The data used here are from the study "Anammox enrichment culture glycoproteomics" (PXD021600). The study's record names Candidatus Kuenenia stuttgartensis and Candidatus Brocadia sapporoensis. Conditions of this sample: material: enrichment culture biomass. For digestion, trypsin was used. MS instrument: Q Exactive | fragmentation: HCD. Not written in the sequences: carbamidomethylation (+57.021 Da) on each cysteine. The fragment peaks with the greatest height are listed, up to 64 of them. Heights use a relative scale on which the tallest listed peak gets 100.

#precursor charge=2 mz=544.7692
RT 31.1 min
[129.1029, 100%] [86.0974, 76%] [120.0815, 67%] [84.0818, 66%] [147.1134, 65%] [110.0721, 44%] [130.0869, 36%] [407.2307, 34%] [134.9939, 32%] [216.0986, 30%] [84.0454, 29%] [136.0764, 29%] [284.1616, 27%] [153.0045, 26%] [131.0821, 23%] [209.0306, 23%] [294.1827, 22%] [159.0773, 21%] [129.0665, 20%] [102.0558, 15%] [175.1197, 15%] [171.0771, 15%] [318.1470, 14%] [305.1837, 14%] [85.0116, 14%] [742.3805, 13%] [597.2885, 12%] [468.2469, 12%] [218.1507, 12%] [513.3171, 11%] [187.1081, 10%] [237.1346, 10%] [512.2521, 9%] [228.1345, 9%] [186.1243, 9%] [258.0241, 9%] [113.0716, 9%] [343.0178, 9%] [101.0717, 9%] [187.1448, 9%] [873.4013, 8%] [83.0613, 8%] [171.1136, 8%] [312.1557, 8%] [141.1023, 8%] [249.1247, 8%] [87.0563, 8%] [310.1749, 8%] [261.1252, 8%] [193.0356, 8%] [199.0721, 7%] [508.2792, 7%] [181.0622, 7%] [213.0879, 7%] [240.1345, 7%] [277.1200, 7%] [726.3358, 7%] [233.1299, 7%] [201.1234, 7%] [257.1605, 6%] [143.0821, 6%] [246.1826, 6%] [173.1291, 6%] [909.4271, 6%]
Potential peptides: {"ASSTSFTPYK": "99%"}
Error: +4.8 ppm; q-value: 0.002; Specificity: one end was not made by the enzyme; Order not shown by the fragments: A1-S2, S3-T4, S5-F6
Ion assignments: 84.0818 is imm K-NH3; 120.0815 is imm F; 129.1029 is y1-H2O; 130.0869 is y1-NH3; 131.0821 is a2; 136.0764 is imm Y; 147.1134 is y1; 159.0773 is b2; 310.1749 is y2; 407.2307 is y3; 508.2792 is y4; 742.3805 is y6